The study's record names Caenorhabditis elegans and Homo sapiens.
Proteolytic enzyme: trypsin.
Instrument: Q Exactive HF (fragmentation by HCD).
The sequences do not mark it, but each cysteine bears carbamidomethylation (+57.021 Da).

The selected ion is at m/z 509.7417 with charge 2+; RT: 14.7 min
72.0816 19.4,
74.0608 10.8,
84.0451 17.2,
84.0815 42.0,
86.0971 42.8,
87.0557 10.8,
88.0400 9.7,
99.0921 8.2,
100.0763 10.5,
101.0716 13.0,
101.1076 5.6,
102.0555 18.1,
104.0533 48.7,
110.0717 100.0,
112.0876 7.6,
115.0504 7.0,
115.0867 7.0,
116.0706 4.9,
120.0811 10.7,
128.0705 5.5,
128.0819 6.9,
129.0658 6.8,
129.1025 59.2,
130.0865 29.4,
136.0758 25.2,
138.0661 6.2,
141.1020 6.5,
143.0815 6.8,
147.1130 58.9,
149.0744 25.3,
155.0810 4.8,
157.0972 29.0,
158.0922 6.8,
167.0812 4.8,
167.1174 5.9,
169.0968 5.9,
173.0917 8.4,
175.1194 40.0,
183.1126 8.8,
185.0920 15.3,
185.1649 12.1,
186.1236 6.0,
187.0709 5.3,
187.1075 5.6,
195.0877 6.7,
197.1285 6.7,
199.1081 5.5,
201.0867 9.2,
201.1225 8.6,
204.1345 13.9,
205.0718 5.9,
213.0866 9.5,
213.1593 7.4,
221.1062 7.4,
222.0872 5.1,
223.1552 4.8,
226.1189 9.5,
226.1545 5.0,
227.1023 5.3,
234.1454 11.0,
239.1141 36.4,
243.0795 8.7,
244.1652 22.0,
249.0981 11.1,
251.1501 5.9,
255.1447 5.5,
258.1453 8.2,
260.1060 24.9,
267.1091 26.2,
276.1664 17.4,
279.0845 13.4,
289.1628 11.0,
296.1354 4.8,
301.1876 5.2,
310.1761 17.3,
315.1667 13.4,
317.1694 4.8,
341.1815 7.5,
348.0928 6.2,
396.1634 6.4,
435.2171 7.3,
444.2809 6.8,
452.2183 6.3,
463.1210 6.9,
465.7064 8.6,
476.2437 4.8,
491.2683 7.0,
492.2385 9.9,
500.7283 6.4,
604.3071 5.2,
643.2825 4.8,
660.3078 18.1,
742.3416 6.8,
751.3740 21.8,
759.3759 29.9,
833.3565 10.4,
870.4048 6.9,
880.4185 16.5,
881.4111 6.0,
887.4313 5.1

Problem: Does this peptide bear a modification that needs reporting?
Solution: No.

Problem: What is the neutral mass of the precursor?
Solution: In daltons, 1017.469, from (m/z − 1.00728) × 2.

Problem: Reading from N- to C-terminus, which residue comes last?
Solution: R, that is, arginine.

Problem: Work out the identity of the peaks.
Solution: {"y1 +R": 175.1194, "y2 +N": 289.1628, "y5 +NQE": 660.3078, "y6 +V": 759.3759, "y7 +Q": 887.4313, "b2 +MQ": 260.1060, "y1-NH3": 158.0922, "y5-NH3": 643.2825, "y7-NH3": 870.4048, "y7-H2O++": 435.2171, "b2-NH3": 243.0795, "immonium V": 72.0816, "immonium E-H2O": 84.0451, "immonium N": 87.0557, "immonium Q": 101.0716, "immonium E": 102.0555, "immonium M": 104.0533, "immonium R-NH3": 112.0876}

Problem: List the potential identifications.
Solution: MQVNQENR
Confidence: confident

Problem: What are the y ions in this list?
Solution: y1, y2, y5, y6 and y7.

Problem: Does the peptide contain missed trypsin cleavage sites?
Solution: Missed sites: 0.

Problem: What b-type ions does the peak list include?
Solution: b2.